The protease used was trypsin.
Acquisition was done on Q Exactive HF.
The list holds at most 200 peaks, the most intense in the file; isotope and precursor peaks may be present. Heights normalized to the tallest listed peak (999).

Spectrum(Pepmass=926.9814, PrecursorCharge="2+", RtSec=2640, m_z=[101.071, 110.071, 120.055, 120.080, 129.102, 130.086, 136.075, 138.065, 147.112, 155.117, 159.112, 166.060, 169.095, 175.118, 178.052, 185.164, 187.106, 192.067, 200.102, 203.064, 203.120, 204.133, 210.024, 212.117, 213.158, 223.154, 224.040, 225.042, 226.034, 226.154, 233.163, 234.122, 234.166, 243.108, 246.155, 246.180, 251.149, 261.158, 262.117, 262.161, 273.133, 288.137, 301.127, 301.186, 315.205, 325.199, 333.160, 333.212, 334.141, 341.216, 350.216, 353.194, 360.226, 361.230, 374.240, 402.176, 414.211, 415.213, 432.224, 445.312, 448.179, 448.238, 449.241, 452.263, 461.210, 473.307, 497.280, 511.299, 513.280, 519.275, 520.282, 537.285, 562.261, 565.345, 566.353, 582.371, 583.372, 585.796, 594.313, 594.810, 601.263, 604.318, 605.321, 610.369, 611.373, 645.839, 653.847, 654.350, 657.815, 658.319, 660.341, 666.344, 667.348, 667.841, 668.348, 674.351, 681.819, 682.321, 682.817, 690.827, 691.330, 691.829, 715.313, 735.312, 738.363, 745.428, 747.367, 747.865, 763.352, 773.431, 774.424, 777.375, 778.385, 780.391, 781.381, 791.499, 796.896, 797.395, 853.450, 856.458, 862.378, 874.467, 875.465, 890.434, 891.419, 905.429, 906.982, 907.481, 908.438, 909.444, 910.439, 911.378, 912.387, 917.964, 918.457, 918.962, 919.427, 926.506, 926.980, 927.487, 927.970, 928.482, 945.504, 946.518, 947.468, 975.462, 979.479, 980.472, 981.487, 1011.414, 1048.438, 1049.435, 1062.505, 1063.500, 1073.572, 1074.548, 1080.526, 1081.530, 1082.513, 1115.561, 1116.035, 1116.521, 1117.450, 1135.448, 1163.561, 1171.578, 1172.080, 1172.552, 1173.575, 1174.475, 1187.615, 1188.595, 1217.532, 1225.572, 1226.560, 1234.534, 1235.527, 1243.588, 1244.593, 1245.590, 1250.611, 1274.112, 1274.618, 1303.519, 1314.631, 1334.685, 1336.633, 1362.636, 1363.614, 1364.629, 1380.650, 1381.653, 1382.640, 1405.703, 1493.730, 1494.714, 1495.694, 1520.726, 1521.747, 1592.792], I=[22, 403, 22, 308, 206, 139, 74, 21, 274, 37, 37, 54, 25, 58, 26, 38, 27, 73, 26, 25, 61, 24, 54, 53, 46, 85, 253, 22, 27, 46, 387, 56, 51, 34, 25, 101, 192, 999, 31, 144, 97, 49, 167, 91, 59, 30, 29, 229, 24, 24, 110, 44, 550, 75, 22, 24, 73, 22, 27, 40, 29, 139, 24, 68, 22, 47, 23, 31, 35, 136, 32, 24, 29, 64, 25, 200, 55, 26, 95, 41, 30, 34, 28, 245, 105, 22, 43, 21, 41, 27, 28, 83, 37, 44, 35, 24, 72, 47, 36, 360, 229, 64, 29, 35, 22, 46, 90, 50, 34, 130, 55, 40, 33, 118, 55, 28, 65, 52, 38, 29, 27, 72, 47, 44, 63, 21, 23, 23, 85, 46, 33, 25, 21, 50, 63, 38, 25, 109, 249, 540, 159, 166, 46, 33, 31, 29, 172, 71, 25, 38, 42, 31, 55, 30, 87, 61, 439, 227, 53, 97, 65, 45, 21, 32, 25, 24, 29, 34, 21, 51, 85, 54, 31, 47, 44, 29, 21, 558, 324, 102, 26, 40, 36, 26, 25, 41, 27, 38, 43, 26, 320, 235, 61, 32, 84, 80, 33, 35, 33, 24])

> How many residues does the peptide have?
Number of residues: 16.

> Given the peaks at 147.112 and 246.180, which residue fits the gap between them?
Subtraction gives 99.068, which matches the residue mass of valine (V) (99.068).

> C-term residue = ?
Residue: lysine (K).

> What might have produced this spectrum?
FLVLHYTAQNFADSVK
Confidence: 0.99

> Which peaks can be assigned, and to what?
y1 = 147.112 | y2 = 246.180 | y3 = 333.212 | y4 = 448.238 | y5 = 519.275 | y6 = 666.344 | y7 = 780.391 | y8 = 908.438 | y9 = 979.479 | y10 = 1080.526 | y11 = 1243.588 | y12 = 1380.650 | y12++ = 690.827 | y13 = 1493.730 | y13++ = 747.367 | y14 = 1592.792 | y14++ = 796.896 | y15++ = 853.450 | b2 = 261.158 | b3 = 360.226 | b4 = 473.307 | b5 = 610.369 | b6 = 773.431 | b9 = 1073.572 | b9++ = 537.285 | b10 = 1187.615 | b10++ = 594.313 | b11 = 1334.685 | b11++ = 667.841 | y1-H2O = 129.102 | y1-NH3 = 130.086 | y3-H2O = 315.205 | y7-NH3 = 763.352 | y8-H2O = 890.434 | y8-NH3 = 891.419 | y10-H2O = 1062.505 | y11-H2O = 1225.572 | y11-NH3 = 1226.560 | y12-H2O = 1362.636 | y12-NH3 = 1363.614 | y12-H2O++ = 681.819 | y13-H2O++ = 738.363 | b7-H2O = 856.458 | b10-NH3++ = 585.796 | a2 = 233.163 | a4 = 445.312 | a5 = 582.371 | parent-H2O++ = 917.964 | parent-NH3++ = 918.457 | parent++ = 926.980 | int(SV-CO) = 159.112 | int(SV-H2O) = 169.095 | int(LV-CO) = 185.164 | int(SV) = 187.106 | int(AQ) = 200.102 | int(DS) = 203.064 | int(LV) = 213.158 | int(LH-CO) = 223.154 | int(NF-CO) = 234.122 | int(QN) = 243.108 | int(LH) = 251.149 | int(NF) = 262.117 | int(HY-CO) = 273.133 | int(HY) = 301.127 | int(VLH) = 350.216 | int(HYT) = 402.176 | int(LHY) = 414.211 | int(NFAD) = 448.179 | int(AQNF) = 461.210 | int(VLHY) = 513.280 | Q immonium = 101.071 | H immonium = 110.071 | F immonium = 120.080 | Y immonium = 136.075 | a2 isotope = 234.166 | b2 isotope = 262.161 | b3 isotope = 361.230 | int(LHY) isotope = 415.213 | y4 isotope = 449.241 | y5 isotope = 520.282 | a5 isotope = 583.372 | b10++ isotope = 594.810 | b5 isotope = 611.373 | y6 isotope = 667.348 | b11++ isotope = 668.348 | y12-H2O++ isotope = 682.321 | y12-H2O++ 2nd isotope = 682.817 | y12++ isotope = 691.330 | y12++ 2nd isotope = 691.829 | y13++ isotope = 747.865 | y14++ isotope = 797.395 | y8 isotope = 909.444 | parent-NH3++ isotope = 918.962 | parent++ isotope = 927.487 | y10-H2O isotope = 1063.500 | y10 isotope = 1081.530 | y11 isotope = 1244.593 | y11 2nd isotope = 1245.590 | y12-NH3 isotope = 1364.629 | y12 isotope = 1381.653

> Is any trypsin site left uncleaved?
Zero.

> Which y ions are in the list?
y1, y2, y3, y4, y5, y6, y7, y8, y9, y10, y11, y12, y13, y14 and y15.